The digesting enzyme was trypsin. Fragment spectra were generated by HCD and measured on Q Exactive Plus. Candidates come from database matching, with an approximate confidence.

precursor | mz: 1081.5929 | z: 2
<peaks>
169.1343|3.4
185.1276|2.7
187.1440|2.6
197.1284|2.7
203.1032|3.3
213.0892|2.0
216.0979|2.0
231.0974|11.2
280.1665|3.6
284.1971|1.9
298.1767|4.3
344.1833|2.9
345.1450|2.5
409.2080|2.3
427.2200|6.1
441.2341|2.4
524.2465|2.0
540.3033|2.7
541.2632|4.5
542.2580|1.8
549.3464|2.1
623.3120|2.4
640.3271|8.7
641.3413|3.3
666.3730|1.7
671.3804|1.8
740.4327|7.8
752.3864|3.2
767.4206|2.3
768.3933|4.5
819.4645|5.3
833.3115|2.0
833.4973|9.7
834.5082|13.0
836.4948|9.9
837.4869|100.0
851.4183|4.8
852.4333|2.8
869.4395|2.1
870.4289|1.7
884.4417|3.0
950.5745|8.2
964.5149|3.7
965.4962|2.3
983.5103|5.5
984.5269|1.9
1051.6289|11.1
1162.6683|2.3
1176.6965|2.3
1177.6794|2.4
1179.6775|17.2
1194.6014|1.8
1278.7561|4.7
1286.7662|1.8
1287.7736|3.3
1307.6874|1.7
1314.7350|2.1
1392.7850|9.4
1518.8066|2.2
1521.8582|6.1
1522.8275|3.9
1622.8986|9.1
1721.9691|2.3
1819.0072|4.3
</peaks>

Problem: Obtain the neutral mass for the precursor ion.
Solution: By the relation M = (m/z − 1.00728) × 2, M is 2161.171 Da.

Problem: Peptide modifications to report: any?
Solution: Yes. Mods: a heavy SILAC label on R19.

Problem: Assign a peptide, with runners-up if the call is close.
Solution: TELPVTENVQTIPPPYVVR(+10.01) (prob. 99%)

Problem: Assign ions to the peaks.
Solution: 837.49 y7; 1179.68 y10; 231.10 b2; 1051.63 y9; 1392.79 y12; 1622.90 y14; 950.57 y8; 740.43 y6; 427.22 PVTE internal; 1521.86 y13; 983.51 b9; 1278.76 y11; 541.26 PVTEN internal; 298.18 PVT internal; 1819.01 y16; 280.17 PVT-H2O internal; 169.13 PV-CO internal; 641.34 b6; 203.10 a2; 752.39 b7-H2O; 884.44 b8; 344.18 b3; 185.13 y1; 540.30 b5; 197.13 PV internal; 345.15 TEN internal; 441.23 b4; 1721.97 y15; 965.50 b9-H2O; 1162.67 y10-NH3; 213.09 b2-H2O; 284.20 y2; 1194.60 b11-H2O; 1307.69 b12-H2O

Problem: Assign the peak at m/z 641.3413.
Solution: m/z 641.3413, ion b6, the first 6 residues (TELPVT), charge 1+.